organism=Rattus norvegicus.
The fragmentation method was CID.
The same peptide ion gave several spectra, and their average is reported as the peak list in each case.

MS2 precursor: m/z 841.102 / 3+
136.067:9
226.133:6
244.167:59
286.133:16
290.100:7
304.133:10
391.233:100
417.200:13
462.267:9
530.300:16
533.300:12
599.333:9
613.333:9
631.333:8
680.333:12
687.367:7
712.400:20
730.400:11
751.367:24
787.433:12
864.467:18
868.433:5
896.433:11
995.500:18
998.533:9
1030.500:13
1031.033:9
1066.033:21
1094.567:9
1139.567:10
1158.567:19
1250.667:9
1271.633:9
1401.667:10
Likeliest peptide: ATMLLTVGGTAYAIYMLAM[Oxidation]AAFPK
Probability correct: 99%
Modified residues: oxidation on M19
Monoisotopic mass: 2520.2830 Da
Matched intensity: 82%
Protein match: Cytochrome c oxidase subunit 7A2, mitochondrial (Cox7a2, P35171)
Position in protein: 57-80
Order taken from the database: A1-M3, G9-A13, P23-K24
Peak identities:
244.17  y2+
286.13  b3-H2O+
304.13  b3+
391.23  y3+
417.20  b4+
462.27  y4+
530.30  b5+
533.30  y5+
613.33  b6-H2O+
631.33  b6+
680.33  y6+
687.37  y7-CH4SO+
712.40  b7-H2O+
730.40  b7+
751.37  y7+
787.43  b8+
864.47  y8+
896.43  y17++
995.50  y9+
998.53  b11-H2O+
1094.57  y10-CH4SO+
1158.57  y10+
1250.67  b13+
1271.63  y11+